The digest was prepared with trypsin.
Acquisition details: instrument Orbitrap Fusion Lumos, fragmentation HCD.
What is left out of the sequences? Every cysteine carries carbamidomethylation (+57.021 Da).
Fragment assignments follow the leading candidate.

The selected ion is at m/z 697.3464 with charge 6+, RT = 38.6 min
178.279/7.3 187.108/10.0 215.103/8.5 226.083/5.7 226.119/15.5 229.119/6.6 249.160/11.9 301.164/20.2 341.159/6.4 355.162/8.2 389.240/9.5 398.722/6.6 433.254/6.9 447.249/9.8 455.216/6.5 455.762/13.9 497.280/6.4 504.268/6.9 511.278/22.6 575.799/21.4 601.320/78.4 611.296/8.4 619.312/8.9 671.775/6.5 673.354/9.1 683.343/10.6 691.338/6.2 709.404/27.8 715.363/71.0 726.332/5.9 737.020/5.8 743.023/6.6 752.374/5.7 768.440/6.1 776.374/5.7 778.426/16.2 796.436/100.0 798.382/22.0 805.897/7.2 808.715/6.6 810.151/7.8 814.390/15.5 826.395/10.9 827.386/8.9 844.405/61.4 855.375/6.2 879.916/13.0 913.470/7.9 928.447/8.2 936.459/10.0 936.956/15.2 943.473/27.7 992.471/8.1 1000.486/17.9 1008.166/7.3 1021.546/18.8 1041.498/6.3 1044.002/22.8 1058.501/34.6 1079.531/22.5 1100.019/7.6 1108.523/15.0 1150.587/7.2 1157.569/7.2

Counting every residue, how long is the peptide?
Length: 36 residues.

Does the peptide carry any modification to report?
No modification to report.

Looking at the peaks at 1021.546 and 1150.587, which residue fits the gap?
Gap of 129.041 observed, consistent with residue mass 129.043 for glutamate (E).

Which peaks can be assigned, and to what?
* 389.240 = y3
* 504.268 = y4
* 601.320 = y5
* 301.164 = y5++
* 715.363 = y6
* 844.405 = y7
* 943.473 = y8
* 1058.501 = y9
* 1157.569 = y10
* 814.390 = y21+++
* 433.254 = b3
* 709.404 = b5
* 796.436 = b6
* 398.722 = b6++
* 447.249 = b7++
* 1021.546 = b8
* 511.278 = b8++
* 1150.587 = b9
* 575.799 = b9++
* 619.312 = b10++
* 683.343 = b12++
* 1008.166 = b26+++
* 1079.531 = b28+++
* 826.395 = y7-H2O
* 827.386 = y7-NH3
* 778.426 = b6-H2O
* 249.160 = a2
* 768.440 = a6
* 187.108 = VD-CO internal
* 215.103 = VD internal
* 226.119 = PQ internal
* 229.119 = VE internal
* 355.162 = PQE internal
* 455.216 = PDLE internal

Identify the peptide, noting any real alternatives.
YIRLYSPQESGALYPHDTHLLHNTSQVDVENPDLEK, 0.99

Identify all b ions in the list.
b3, b5, b6, b7, b8, b9, b10, b12, b26 and b28.

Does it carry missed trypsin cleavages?
1: after R3.